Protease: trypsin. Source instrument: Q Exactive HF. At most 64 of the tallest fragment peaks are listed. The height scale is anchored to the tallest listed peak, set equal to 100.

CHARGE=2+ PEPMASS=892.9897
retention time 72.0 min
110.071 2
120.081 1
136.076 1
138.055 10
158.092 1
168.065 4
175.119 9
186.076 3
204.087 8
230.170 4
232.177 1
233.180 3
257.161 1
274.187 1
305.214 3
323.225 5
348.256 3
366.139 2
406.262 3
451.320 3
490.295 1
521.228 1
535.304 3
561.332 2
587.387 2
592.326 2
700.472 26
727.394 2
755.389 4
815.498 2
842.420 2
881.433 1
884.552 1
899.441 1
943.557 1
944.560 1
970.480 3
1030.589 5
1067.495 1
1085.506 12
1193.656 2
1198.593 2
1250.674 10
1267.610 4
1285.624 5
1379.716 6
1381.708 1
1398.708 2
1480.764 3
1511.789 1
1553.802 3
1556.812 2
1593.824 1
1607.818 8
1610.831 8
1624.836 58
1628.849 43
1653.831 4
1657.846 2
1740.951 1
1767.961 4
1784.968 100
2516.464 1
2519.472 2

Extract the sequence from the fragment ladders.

The 2+ precursor ion, m/z 892.9897, has neutral mass 1783.965 Da.

y-ion series, C-terminus onward, starting at 19.018 (water plus a proton):
y1 175.119: +156.101 = R
y2 274.187: +99.068 = V
y ion 587.387: +313.200 = a stretch of undetermined residues
y ion 700.472: +113.085 = L/I
y ion 815.498: +115.026 = D
y ion 943.557: +128.059 = a gap, perhaps Q, or A + G
y ion 1030.589: +87.032 = S
y ion 1193.656: +163.067 = Y
y ion 1250.674: +57.018 = G
y ion 1379.716: +129.042 = E
Remaining mass between the last y ion and MH+: 405.26 = T with the terminal +304.21

b series, read from the N-terminus, beginning at a proton (1.007):
b1 406.262: +405.255 = T with the terminal +304.21
b2 535.304: +129.042 = E
b3 592.326: +57.022 = G
b4 755.389: +163.063 = Y
b5 842.420: +87.031 = S
b6 899.441: +57.021 = G
b7 970.480: +71.039 = A
b8 1085.506: +115.026 = D
b9 1198.593: +113.087 = L/I
b10 1285.624: +87.031 = S
b11 1398.708: +113.084 = L/I
b12 1511.789: +113.081 = L/I
Spacing between the final b ion and MH+ minus water: 255.17 = a gap, perhaps R + V

This spectrum was matched to (+304.21)-TEGYSGADISIIVR, which has a computed mass of 1783.964 Da. The masses do not tell L from I, so that choice is not read from the ladders.

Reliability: secure, 99%
Assignments:
175.12: y1+
274.19: y2+
587.39: y5+
700.47: y6+
815.50: y7+
943.56: y9+
1030.59: y10+
1193.66: y11+
1250.67: y12+
1379.72: y13+
406.26: b1+
535.30: b2+
592.33: b3+
755.39: b4+
842.42: b5+
899.44: b6+
970.48: b7+
1085.51: b8+
1198.59: b9+
1285.62: b10+
1398.71: b11+
1511.79: b12+
158.09: y1-NH3+
257.16: y2-NH3+
881.43: b6-H2O+
1067.50: b8-H2O+
1267.61: b10-H2O+
727.39: a4+
1784.97: p+
136.08: imm(Y)
305.21: tag ion